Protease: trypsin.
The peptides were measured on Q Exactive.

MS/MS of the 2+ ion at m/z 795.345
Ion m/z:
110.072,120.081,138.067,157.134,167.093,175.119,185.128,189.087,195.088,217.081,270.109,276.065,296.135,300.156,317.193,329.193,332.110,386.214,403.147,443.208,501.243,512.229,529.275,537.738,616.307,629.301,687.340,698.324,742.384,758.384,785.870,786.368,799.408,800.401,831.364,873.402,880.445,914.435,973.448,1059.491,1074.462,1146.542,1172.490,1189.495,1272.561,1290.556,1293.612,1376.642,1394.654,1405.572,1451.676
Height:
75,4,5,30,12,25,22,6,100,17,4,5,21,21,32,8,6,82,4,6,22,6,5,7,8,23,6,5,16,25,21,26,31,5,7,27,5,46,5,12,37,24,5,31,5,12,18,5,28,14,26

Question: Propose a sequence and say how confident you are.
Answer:
1. LADTDC[Carbamidomethyl]DGLQDGPGR (near certain)

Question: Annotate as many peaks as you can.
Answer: 157.13 a2; 175.12 y1; 185.13 b2; 189.09 int(DT-CO); 217.08 int(DT); 270.11 int(DGP); 276.07 int(DC[Carbamidomethyl]); 300.16 b3; 329.19 y3; 332.11 int(DTD); 386.21 y4; 403.15 int(ADTD); 501.24 y5; 537.74 y10²⁺; 629.30 y6; 742.38 y7; 799.41 y8; 914.44 y9; 1074.46 y10; 1189.50 y11; 1290.56 y12; 1405.57 y13
Likely interfering peptide: HGTFSSVDAASPDAAR/2 at m/z 794.87, with 195.09 b2; 296.14 b3; 317.19 y3; 443.21 b4; 529.28 y5; 616.31 y6; 687.34 y7; 758.38 y8; 831.36 b8; 873.40 y9; 1146.54 y12; 1293.61 y13; 1394.65 y14; 1451.68 y15